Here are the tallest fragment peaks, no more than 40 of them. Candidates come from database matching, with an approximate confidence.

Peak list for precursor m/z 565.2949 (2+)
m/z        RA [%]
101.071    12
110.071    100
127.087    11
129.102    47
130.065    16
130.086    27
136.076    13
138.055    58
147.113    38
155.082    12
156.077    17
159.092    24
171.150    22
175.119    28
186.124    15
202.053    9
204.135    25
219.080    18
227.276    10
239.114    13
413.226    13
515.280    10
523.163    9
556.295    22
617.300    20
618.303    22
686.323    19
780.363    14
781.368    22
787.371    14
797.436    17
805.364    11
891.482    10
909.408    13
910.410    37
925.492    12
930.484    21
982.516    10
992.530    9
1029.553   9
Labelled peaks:
- imm(H), 110.07
- y1-H2O, 129.10
- y1, 147.11
- y1-NH3, 130.09
- p-H2O 2+, 556.30
- b2, 239.11
- imm(Q), 101.07
- y8, 891.48
- y9, 992.53
Leading candidate: HTTVSQSLEK
Probability: 60%
Alternatives: none close
Observed mass: 1128.575 Da

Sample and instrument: The digest was prepared with trypsin. Fragmentation = HCD.